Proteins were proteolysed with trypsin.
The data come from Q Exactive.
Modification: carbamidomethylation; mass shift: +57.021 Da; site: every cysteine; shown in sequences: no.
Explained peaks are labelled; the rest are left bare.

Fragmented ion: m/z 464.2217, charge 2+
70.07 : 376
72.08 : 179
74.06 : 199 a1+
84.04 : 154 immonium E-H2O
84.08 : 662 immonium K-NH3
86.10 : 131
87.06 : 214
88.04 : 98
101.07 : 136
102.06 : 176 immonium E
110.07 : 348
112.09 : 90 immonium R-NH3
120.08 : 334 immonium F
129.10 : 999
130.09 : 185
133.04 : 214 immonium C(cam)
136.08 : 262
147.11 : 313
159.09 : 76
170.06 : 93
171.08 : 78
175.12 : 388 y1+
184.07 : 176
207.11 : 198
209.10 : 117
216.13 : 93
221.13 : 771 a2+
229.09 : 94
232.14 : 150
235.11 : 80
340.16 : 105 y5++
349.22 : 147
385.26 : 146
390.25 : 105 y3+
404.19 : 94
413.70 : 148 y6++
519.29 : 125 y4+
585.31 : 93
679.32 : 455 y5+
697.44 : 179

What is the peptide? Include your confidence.
TFCESKR
Est. probability: 99%

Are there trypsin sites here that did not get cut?
1 altogether: after K6.

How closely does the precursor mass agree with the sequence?
A theoretical m/z of 464.2213 puts the error at +0.9 ppm.